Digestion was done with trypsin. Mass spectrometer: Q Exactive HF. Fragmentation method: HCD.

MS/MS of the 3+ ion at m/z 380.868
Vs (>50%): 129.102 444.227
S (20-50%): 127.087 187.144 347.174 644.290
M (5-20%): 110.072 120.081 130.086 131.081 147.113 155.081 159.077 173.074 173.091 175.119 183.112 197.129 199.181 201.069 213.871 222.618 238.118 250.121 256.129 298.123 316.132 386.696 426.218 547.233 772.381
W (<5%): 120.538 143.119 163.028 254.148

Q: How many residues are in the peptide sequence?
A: The peptide is 11 residues long.

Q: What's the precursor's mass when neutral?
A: 1139.582 Da, from (m/z − 1.00728) × 3.

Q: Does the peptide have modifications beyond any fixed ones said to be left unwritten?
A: None.

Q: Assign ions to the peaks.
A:
147.113 y1+
250.121 y2+
347.174 y3+
444.227 y4+
222.618 y4++
547.233 y5+
644.290 y6+
772.381 y7+
386.696 y7++
155.081 b2+
256.129 b3+
129.102 y1-H2O+
130.086 y1-NH3+
426.218 y4-H2O+
238.118 b3-H2O+
127.087 a2+
173.074 internal PC-CO
201.069 internal PC
298.123 internal PCP

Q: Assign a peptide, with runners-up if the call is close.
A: {"GPTIKPCPPCK": "confident"}

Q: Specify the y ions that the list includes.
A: y1, y2, y3, y4, y5, y6 and y7.